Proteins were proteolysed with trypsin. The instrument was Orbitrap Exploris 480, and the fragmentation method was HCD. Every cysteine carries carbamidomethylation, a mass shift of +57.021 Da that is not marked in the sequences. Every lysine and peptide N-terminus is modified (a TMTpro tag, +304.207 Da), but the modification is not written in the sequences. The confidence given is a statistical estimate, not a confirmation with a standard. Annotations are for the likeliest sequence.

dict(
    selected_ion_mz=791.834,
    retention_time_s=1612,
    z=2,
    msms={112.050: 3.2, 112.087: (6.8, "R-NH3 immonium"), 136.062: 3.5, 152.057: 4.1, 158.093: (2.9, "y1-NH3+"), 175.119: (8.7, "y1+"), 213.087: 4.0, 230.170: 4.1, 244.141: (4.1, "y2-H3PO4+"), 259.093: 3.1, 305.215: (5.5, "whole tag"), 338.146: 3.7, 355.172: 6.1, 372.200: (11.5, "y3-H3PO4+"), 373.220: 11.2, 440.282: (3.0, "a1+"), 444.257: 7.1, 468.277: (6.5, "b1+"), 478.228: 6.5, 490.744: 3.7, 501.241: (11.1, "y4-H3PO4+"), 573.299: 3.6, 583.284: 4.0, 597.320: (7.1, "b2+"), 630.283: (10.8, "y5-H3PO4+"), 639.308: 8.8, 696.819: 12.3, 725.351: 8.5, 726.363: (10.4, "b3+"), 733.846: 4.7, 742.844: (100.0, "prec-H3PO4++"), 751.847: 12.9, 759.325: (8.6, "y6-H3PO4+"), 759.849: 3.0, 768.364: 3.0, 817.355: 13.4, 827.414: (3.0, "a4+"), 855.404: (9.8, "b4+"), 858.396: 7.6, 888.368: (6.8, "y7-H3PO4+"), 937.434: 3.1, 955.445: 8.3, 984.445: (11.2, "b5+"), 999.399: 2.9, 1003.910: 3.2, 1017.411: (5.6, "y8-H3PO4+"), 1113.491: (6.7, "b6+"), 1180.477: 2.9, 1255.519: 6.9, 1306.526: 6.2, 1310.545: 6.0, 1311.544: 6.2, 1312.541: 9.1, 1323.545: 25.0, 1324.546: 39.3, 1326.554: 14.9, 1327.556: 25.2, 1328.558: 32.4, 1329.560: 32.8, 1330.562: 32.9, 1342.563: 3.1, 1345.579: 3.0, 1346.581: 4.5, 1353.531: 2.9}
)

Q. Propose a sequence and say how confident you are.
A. {"YEEEEEQS(ph)R": "almost certain, 99%"}

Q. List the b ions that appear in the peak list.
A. b1, b2, b3, b4, b5 and b6.

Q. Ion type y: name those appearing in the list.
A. y1.

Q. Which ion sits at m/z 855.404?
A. That's b4+ at m/z 855.404, in other words the first 4 residues (YEEE), charge 1+.

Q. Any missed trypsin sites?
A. No site was missed.